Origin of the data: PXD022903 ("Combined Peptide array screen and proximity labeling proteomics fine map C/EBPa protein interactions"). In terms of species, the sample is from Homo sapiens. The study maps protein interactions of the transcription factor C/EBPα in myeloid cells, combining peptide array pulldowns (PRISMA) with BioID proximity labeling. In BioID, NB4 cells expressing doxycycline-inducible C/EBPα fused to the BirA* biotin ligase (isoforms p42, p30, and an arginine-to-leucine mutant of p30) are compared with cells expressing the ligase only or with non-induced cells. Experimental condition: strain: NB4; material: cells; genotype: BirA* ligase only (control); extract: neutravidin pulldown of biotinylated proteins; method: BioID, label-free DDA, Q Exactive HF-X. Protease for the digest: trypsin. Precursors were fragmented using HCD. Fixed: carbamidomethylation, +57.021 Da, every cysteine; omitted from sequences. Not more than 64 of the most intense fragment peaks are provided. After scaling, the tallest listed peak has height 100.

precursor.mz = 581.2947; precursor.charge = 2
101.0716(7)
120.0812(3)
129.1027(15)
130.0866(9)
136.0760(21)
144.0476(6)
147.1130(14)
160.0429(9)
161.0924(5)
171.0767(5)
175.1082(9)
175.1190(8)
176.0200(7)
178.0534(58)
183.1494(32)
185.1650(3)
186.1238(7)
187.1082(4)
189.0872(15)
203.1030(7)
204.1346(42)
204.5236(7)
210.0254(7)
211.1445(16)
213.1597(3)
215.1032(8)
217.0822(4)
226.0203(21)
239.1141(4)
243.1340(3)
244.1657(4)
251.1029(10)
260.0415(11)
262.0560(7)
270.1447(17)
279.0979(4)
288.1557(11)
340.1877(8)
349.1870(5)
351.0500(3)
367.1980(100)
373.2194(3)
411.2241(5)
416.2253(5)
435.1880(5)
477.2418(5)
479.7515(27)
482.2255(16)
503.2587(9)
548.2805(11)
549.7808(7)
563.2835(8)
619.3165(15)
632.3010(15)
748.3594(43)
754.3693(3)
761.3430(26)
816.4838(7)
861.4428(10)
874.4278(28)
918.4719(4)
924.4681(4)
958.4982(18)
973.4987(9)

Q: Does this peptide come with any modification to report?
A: Nope.

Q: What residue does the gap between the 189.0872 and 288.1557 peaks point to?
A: Observed difference: 99.0685. Matching residue: valine (V). Residue mass: 99.0684.

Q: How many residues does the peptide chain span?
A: Number of residues: 11.

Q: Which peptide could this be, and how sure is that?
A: TSVLEESGPSR (0.99)

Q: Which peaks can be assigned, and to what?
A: 175.1190 [y1] | 416.2253 [y4] | 503.2587 [y5] | 632.3010 [y6] | 761.3430 [y7] | 874.4278 [y8] | 973.4987 [y9] | 189.0872 [b2] | 288.1557 [b3] | 171.0767 [b2-H2O] | 270.1447 [b3-H2O] | 161.0924 [a2]

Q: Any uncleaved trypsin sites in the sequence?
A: Missed sites: 0.

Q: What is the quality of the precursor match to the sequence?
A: The calculated value is m/z 581.2909, and the resulting error is +6.5 ppm.

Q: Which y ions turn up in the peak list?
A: y1, y4, y5, y6, y7, y8 and y9.